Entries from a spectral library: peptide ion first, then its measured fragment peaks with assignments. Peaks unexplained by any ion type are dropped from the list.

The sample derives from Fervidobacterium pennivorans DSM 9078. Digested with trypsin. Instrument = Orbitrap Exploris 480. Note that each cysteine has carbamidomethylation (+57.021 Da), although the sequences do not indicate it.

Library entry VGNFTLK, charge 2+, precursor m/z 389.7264
120.081	36	immonium F
129.102	78	a2
130.086	28	y1-NH3
147.113	61	y1
157.097	21	b2
172.072	8	internal-GN
187.144	6	internal-TL-CO
197.128	6	internal-TL-H2O
215.139	15	internal-TL
249.124	5	internal-FT
260.197	28	y2
262.118	7	internal-NF
319.139	10	internal-GNF
361.244	18	y3
420.187	14	internal-GNFT
508.312	11	y4
622.354	17	y5
661.365	6	y6-H2O
662.352	11	y6-NH3
679.376	100	y6
Chance of being right: 0.99